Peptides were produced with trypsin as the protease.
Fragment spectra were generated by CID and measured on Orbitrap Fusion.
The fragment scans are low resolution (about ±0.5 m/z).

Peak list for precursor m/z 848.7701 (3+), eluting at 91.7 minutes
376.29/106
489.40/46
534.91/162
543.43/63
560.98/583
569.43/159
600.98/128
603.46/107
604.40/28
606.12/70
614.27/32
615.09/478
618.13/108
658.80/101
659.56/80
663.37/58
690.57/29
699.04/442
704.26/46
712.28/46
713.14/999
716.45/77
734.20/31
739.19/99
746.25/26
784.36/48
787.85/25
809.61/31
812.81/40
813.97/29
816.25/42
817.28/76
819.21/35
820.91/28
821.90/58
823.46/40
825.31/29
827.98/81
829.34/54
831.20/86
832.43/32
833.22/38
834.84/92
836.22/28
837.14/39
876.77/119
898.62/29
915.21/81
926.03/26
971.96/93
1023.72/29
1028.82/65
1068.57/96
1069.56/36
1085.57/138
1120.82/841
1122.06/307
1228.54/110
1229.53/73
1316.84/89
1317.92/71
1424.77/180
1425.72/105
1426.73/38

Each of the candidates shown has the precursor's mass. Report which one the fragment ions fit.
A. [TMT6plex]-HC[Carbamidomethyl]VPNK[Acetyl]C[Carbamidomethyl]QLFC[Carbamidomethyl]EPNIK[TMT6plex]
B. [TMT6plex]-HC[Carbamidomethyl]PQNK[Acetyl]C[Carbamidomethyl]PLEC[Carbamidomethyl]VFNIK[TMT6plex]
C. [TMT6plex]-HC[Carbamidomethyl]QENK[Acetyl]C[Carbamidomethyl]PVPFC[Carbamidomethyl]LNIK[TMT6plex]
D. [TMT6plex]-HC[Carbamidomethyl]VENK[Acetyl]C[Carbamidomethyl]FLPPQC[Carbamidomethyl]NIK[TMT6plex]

[TMT6plex]-HC[Carbamidomethyl]QENK[Acetyl]C[Carbamidomethyl]PVPFC[Carbamidomethyl]LNIK[TMT6plex], choice C. Looking at matched b and y ions, we get 6 for A, 6 for B, 24 for C and 6 for D.

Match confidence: 99%
Fragment ions:
376.29,y1
489.40,y2
603.46,y3
716.45,y4
876.77,y5
1023.72,y6
1120.82,y7
560.98,y7 2+
1316.84,y9
658.80,y9 2+
739.19,y10 2+
784.36,b4
1068.57,b6
534.91,b6 2+
1228.54,b7
615.09,b7 2+
663.37,b8 2+
1424.77,b9
713.14,b9 2+
834.84,b11 2+
915.21,b12 2+
604.40,y3 13C
1069.56,b6 13C
1229.53,b7 13C
1317.92,y9 13C
1425.72,b9 13C